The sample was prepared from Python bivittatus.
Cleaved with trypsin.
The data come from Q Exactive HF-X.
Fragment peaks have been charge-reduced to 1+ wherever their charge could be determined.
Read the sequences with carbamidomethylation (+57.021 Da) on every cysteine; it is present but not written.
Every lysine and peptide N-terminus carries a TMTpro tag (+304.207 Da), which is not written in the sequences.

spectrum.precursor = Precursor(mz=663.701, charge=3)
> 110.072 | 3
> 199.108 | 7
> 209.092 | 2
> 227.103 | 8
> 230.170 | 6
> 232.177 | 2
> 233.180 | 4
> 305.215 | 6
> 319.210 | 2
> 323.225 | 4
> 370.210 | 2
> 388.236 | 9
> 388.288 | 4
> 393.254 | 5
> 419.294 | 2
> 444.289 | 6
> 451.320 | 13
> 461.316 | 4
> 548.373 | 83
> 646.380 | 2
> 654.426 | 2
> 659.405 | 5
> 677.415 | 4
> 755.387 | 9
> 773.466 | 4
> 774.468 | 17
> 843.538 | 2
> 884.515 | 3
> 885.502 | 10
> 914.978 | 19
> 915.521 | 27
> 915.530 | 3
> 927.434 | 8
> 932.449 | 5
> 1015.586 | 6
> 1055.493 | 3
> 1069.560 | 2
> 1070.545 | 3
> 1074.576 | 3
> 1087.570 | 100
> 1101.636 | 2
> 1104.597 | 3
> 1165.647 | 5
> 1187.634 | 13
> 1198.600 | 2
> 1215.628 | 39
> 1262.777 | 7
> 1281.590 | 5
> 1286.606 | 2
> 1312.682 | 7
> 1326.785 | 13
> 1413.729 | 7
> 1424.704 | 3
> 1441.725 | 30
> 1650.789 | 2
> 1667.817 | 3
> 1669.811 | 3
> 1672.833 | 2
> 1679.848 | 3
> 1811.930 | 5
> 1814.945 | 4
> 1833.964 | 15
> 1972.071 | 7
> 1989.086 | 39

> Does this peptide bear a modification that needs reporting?
Nope.

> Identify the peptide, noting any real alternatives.
RPLEDGDQPEPK - near certain, 99%

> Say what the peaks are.
y1+ 451.320, y2+ 548.373, y3+ 677.415, y4+ 774.468, y7+ 1074.576, b1+ 461.316, b5+ 915.521, b7+ 1087.570, b8+ 1215.628, b9+ 1312.682, b10+ 1441.725, y3-H2O+ 659.405, y5-H2O+ 884.515, y5-NH3+ 885.502, y10-H2O+ 1413.729, b3-NH3+ 654.426, b7-H2O+ 1069.560, b7-NH3+ 1070.545, b8-NH3+ 1198.600, b10-NH3+ 1424.704, a8+ 1187.634, parent+ 1989.086, int(PE-CO) 199.108, int(PE-H2O) 209.092, int(PE) 227.103, intact tag 305.215

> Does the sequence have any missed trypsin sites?
No missed sites.

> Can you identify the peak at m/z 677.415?
m/z: 677.415 | Ion: y3+ | Description: the last 3 residues (EPK), charge 1+

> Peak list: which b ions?
b1, b5, b7, b8, b9 and b10.